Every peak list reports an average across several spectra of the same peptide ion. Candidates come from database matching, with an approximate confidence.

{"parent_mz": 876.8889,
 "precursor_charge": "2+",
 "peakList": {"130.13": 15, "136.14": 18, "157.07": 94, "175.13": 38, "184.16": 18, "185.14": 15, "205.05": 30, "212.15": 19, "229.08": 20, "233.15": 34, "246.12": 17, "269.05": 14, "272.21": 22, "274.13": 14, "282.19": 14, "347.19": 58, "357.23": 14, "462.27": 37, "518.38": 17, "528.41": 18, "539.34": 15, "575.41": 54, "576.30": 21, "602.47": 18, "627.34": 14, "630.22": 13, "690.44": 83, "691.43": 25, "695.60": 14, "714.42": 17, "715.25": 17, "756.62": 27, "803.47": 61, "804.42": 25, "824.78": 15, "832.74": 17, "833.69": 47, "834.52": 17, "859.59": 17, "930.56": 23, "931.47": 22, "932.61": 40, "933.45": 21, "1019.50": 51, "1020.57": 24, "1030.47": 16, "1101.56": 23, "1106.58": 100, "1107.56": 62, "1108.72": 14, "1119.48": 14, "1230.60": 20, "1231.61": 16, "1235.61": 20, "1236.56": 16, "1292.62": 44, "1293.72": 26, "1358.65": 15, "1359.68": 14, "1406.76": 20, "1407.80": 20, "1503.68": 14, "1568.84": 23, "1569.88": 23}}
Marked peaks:
175.13  y1 +R
246.12  y2 +A
462.27  y4 +DT
575.41  y5 +I
690.44  y6 +D
803.47  y7 +I
932.61  y8 +E
1019.50  y9 +S
1106.58  y10 +S
1235.61  y11 +E
1292.62  y12 +G
1406.76  y13 +N
233.15  b2 +TM
518.38  b5 +NNG
157.07  y1-H2O
229.08  y2-NH3
1503.68  y14-NH3
630.22  b6-NH3
205.05  a2
347.19  b3 or y3
576.30  y5 iso1
691.43  y6 iso1
804.42  y7 iso1
933.45  y8 iso1
1020.57  y9 iso1
1107.56  y10 iso1
1236.56  y11 iso1
1293.72  y12 iso1
1407.80  y13 iso1
Best match: TMNNGESSEIDIDTAR (0.99)
PTMs: none
Formula: C68H113N21O31S
Calculated mass: 1751.7632 Da
Matched intensity: 63%

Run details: The sample analysed here came from Zea mays. Fragmentation method: HCD. Fragment masses are of low resolution, good to about 0.5 m/z.